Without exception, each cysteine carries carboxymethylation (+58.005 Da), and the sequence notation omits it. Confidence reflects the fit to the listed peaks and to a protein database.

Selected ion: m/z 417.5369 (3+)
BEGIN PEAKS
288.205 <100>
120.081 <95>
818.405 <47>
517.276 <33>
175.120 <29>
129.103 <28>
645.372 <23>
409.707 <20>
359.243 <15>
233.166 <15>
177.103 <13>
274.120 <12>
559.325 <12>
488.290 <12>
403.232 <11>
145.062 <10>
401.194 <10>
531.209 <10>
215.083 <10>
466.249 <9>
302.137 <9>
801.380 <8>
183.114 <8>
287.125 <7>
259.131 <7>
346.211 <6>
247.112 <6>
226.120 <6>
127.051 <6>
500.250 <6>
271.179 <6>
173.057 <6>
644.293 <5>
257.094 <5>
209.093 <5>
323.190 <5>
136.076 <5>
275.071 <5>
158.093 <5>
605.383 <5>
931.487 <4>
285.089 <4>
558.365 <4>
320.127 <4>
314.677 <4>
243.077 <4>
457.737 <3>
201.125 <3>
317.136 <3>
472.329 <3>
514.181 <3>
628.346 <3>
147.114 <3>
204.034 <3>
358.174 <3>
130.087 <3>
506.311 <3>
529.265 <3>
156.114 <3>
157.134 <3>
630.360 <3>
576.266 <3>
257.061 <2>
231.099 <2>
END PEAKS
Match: no reliable match

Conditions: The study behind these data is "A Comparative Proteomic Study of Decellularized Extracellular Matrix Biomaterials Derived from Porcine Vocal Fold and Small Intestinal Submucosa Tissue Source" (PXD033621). The sample originates from Sus scrofa. The sample: material: vocal fold; treatment: decellularized. The proteins underwent trypsin digestion. The experiment used Orbitrap Fusion as its mass spectrometer.